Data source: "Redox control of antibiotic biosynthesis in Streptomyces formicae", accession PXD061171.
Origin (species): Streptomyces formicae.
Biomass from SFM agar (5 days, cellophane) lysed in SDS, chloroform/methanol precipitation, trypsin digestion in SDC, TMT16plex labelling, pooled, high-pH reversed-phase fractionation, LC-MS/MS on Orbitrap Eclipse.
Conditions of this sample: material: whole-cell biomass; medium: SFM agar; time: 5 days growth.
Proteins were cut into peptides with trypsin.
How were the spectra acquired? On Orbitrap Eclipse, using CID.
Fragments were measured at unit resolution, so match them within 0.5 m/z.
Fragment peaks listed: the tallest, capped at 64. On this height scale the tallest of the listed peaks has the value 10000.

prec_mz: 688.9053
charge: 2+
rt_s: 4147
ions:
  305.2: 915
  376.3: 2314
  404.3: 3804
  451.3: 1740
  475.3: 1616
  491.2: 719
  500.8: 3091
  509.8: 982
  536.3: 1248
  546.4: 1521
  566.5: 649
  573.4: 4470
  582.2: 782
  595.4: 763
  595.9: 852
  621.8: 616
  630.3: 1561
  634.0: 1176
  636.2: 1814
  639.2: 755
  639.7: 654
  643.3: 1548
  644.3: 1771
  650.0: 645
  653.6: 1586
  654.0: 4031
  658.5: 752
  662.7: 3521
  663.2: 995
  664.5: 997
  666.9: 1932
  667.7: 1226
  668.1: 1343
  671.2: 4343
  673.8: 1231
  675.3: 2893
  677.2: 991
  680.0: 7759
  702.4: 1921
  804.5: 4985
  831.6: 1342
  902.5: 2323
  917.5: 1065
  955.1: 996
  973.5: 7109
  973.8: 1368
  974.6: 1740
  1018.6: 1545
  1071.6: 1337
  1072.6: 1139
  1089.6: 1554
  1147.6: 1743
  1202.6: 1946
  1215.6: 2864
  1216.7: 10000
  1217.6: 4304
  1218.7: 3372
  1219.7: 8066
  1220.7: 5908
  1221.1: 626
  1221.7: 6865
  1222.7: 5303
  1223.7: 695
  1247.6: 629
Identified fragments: a1 at 376.3, b1 at 404.3, b2 at 475.3, b3 at 546.4, y5 at 573.4, b4-NH3 at 658.5, b4 at 675.3, prec-H2O(2+) at 680.0, y6 at 702.4, b5 at 804.5, y8 at 902.5, b6 at 917.5, y9 at 973.5, b7 at 1018.6, b8-H2O at 1071.6, b8-H2O isotope at 1072.6, b8 at 1089.6, b9 at 1202.6
Hits:
1) [TMTpro]-VAAEELTAIR	0.99
Mods: a TMTpro tag on the N-terminus | Calculated mass: 1375.7996 Da | Mass error: -2.6 ppm | Matched intensity: 33% | Cleavages seen: 9 of 9 | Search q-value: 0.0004